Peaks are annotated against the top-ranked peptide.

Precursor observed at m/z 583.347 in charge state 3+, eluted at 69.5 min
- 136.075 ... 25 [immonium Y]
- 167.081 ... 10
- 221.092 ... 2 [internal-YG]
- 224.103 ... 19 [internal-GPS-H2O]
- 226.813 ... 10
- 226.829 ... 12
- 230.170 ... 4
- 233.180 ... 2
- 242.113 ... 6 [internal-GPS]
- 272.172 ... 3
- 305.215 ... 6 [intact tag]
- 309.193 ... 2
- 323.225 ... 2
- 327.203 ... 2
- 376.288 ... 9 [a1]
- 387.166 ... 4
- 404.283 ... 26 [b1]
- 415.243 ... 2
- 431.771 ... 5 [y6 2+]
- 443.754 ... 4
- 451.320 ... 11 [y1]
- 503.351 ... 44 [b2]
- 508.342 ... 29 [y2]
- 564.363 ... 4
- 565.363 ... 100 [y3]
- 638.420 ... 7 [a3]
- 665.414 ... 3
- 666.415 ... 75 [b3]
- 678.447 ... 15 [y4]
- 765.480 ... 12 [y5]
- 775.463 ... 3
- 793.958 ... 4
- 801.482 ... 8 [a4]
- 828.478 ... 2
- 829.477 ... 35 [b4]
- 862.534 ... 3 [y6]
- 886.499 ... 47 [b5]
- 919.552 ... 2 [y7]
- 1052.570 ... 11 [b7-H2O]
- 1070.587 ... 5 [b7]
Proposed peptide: (tmtpro)-VVYYGPSLGGK(tmtpro)
Match probability: 0.99
Formula: C70[13C]14H132N14[15N]4O21
Calculated mass: 1747.0166 Da
Share of listed intensity explained: 88%
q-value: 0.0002

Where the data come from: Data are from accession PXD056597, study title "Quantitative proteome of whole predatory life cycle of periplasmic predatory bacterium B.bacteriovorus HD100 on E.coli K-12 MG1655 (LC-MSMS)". Taxonomy: Bdellovibrio bacteriovorus HD100. Sample conditions: strain: HD100 and K-12 MG1655; material: cell pellet; genotype: wild type; medium: Ca/HEPES buffer. Proteins were cut into peptides with trypsin. The mass spectrometer was Orbitrap Fusion Lumos.